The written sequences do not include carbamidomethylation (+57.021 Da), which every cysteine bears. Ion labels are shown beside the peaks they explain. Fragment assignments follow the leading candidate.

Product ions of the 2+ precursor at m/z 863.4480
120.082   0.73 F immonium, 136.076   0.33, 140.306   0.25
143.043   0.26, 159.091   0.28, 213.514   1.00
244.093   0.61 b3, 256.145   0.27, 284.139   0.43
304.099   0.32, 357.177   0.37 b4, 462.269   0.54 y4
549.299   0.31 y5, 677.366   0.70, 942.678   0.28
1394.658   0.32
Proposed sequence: DAGLVCITSFISPFAK (90%)
Formula: C79H124N18O23S; Calculated monoisotopic mass: 1724.8807 Da; Mass error: +0.4 ppm; Backbone bonds with an ion: 4 of 15; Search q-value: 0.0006; Taxon: Homo sapiens; Precursor neutral mass: 1724.881 Da; Residues the ladder does not order: D1-G3, V5-I11, P13-K16

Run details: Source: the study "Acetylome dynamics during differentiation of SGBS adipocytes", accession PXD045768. Taxon: Homo sapiens. Digest: trypsin. Analysis was carried out on Q Exactive HF.